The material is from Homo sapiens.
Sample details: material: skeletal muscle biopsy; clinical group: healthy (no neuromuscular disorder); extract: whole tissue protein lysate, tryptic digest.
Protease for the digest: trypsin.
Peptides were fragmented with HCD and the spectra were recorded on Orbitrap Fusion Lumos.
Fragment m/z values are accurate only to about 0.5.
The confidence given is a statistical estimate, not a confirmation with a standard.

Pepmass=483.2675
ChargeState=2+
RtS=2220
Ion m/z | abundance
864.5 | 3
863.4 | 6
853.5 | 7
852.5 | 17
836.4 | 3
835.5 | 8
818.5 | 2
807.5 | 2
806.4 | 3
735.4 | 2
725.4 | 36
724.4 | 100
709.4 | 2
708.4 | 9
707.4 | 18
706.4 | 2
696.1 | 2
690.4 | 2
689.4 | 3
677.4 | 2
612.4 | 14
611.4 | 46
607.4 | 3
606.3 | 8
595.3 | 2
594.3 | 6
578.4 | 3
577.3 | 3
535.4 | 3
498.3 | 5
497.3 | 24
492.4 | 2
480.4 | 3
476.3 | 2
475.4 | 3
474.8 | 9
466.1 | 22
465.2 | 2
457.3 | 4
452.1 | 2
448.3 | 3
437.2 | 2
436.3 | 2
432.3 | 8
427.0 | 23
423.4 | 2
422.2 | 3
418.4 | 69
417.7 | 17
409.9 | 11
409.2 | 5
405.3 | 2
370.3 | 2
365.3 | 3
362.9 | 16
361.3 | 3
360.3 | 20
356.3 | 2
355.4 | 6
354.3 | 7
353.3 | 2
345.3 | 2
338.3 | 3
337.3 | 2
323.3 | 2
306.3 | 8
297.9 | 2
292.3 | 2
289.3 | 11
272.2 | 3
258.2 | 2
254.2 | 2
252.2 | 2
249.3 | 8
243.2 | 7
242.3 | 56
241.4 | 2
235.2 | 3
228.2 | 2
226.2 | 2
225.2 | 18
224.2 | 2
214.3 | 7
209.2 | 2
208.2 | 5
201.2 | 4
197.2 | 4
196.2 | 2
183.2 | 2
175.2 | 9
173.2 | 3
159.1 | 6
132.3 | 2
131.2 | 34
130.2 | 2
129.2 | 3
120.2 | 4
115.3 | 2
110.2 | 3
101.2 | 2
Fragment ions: Imm-H 110.2, y1 175.2, a2 214.3, b2-H2O 224.2, b2-NH3 225.2, b2 242.3, y2 289.3, b3-NH3 338.3, y3 360.3, y3 13C 361.3, y6^2 362.9, y7^2 427.0, y4 497.3, y4 13C 498.3, a5 578.4, y5-NH3 594.3, y5-NH3 13C 595.3, b5 606.3, b5 13C 607.4, y5 611.4, y5 13C 612.4, b6 677.4, y6-NH3 707.4, y6-NH3 13C 708.4, y6 724.4, y6 13C 725.4, y7-NH3 835.5, y7-NH3 13C 836.4, y7 852.5, y7 13C 853.5
Match: IQLNHANR
Posterior probability: 0.99
Alternatives: none close
Modifications: none
Molecular formula: C40H68N16O12
Monoisotopic mass: 964.5203 Da
Error: +0.2 ppm
Bond coverage: 7 of 7
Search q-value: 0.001
Peptide ends: one end was not made by the enzyme
Residues the ladder does not order: none